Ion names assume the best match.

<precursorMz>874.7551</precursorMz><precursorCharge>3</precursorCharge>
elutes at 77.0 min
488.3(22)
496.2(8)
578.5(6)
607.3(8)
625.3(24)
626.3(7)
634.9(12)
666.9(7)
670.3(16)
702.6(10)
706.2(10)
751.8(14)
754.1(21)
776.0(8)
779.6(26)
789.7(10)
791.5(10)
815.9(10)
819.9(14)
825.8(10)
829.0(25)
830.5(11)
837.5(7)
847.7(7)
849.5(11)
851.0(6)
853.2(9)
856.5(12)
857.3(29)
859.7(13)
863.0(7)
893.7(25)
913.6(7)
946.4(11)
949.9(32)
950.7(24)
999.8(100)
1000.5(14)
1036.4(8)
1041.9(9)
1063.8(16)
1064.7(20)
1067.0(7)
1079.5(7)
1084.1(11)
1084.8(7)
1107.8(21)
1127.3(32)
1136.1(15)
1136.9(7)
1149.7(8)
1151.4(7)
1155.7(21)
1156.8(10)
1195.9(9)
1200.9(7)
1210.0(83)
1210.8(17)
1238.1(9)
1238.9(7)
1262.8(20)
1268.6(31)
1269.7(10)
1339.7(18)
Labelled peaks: 496.2 = y5, 625.3 = y6 +E, 837.5 = y8 +LV, 856.5 = b8, 1155.7 = b11 +EVA, 1268.6 = b12 +L, 634.9 = b12(2+), 1339.7 = b13 +A, 670.3 = b13(2+), 706.2 = b14(2+) +A, 779.6 = b15(2+) +M[Oxidation], 829.0 = b16(2+) +V, 893.7 = b17(2+) +E, 949.9 = b18(2+) +L, 999.8 = b19(2+) +V, 1107.8 = b21(2+) +ES, 1136.1 = b22(2+) +G, 1210.0 = b23(2+) +F, 1238.1 = b24(2+) +G, 607.3 = y6-H2O, 1127.3 = b22-H2O(2+), 626.3 = y6 M+1, 1156.8 = b11 M+1, 1269.7 = b12 M+1
Suggested sequence: LVVNGEDEEVALAAM[Oxidation]VELVESGFGE (90%)
Modifications: oxidation on M15 | Elemental formula: C113H180N26O43S | Error: +0.6 ppm | Intensity explained: 55% | Cleavages seen: 15 of 24 | From protein: HPr family phosphocarrier protein (ptsH, A0A031WE44) | Taxon: Clostridioides difficile | Observed mass: 2621.243 Da

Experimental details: The sample under study is from Clostridioides difficile 050-P50-2011. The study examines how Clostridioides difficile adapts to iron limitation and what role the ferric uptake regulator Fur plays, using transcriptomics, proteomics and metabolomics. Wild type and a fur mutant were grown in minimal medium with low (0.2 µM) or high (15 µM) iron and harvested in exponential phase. Protease for the digest: trypsin. Mass spectrometer LTQ Orbitrap Elite, fragmentation CID. The fragment scans are low resolution (about ±0.5 m/z).